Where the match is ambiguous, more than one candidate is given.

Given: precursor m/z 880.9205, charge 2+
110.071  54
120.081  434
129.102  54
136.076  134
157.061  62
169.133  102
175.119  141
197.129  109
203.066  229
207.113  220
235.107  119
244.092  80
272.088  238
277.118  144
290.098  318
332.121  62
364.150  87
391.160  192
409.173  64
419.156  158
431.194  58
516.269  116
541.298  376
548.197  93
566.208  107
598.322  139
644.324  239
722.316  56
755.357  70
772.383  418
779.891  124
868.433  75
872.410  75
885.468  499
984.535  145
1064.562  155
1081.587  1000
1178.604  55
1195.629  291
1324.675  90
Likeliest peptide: SDSFENPVLQQH[+57.0215]FR
How sure: 75%
Competing matches: nothing close
Peak assignments: 1081.59 (y8); 885.47 (y6); 120.08 (immonium F); 772.38 (y5); 541.30 (y8 2+); 290.10 (b3); 1195.63 (y9); 644.32 (y4); 272.09 (b3-H2O); 203.07 (b2); 207.11 (SF-CO internal); 391.16 (FEN internal); 419.16 (b4-H2O); 1064.56 (y8-NH3); 984.54 (y7); 277.12 (FE internal); 175.12 (y1); 598.32 (y9 2+); 779.89 (y12 2+); 235.11 (SF internal); 516.27 (y3); 197.13 (PV internal); 566.21 (b5); 169.13 (PV-CO internal); 548.20 (b5-H2O); 1324.68 (y10); 364.15 (SFE internal); 244.09 (EN internal); 868.43 (y6-NH3); 872.41 (parent-NH3 2+); 755.36 (y5-NH3); 1178.60 (y9-NH3); 110.07 (immonium H)

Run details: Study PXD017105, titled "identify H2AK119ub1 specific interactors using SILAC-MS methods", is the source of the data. The sample was obtained from Homo sapiens. The proteins had been digested by trypsin. Instrument: Q Exactive (fragmentation by HCD).